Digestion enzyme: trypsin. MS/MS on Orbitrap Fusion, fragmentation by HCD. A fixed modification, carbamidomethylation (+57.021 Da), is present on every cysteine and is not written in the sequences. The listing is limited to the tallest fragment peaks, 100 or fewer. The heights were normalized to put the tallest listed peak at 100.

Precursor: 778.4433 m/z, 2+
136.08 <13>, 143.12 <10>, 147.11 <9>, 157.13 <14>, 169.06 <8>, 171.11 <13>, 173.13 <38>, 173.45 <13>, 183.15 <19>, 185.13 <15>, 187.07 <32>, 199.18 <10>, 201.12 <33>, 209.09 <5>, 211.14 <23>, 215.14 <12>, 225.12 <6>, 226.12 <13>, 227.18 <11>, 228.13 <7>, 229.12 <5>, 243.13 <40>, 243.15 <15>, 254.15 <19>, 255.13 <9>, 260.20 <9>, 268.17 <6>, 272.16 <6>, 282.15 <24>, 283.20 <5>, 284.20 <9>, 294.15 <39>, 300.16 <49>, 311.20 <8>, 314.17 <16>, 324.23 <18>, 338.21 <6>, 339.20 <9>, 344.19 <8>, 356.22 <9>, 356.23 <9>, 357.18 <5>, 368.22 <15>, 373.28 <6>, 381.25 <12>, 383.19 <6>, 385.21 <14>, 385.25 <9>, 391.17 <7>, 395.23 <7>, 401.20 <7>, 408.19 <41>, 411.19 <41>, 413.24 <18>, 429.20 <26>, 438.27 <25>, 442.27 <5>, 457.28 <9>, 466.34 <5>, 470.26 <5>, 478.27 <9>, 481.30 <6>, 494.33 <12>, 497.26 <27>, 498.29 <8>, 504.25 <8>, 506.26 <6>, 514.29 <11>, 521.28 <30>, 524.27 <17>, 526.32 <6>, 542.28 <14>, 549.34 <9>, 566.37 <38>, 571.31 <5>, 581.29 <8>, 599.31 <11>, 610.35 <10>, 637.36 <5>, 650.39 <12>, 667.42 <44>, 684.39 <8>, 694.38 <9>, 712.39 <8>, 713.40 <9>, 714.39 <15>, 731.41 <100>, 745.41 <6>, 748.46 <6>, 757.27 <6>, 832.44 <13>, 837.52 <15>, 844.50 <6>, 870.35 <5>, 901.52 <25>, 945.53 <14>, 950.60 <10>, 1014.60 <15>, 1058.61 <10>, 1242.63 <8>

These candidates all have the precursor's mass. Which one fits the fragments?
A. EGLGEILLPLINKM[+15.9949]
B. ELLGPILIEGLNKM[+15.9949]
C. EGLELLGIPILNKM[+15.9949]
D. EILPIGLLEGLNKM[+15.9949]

The answer is C. Matched b and y ions per candidate: 10 for A, 6 for B, 12 for C and 5 for D.

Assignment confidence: 99%
Labelled peaks: 169.06 is b2-H2O | 187.07 is b2 | 268.17 is int GIP | 272.16 is a3 | 282.15 is b3-H2O | 284.20 is int LLG | 294.15 is y2 | 300.16 is b3 | 324.23 is int IPI | 344.19 is y3-CH4SO | 381.25 is int LGIP | 391.17 is y3-NH3 | 401.20 is a4 | 408.19 is y3 | 411.19 is b4-H2O | 413.24 is int GLEL | 429.20 is b4 | 438.27 is int PILN | 457.28 is y4-CH4SO | 504.25 is y4-NH3 | 514.29 is a5 | 521.28 is y4 | 524.27 is b5-H2O | 542.28 is b5 | 566.37 is int PILNK | 637.36 is b6-H2O | 667.42 is y6-CH4SO | 684.39 is a7 | 694.38 is b7-H2O | 712.39 is b7 | 714.39 is y6-NH3 | 731.41 is y6 | 837.52 is y8-CH4SO | 844.50 is y7 | 901.52 is y8 | 950.60 is y9-CH4SO | 1014.60 is y9
Looks chimeric with: ALEALILSGALDEIK, 2+, precursor 778.45. Ions: 147.11 is y1 | 185.13 is b2 | 260.20 is y2 | 314.17 is b3 | 385.21 is b4 | 498.29 is b5 | 745.41 is y7 | 832.44 is y8 | 945.53 is y9 | 1058.61 is y10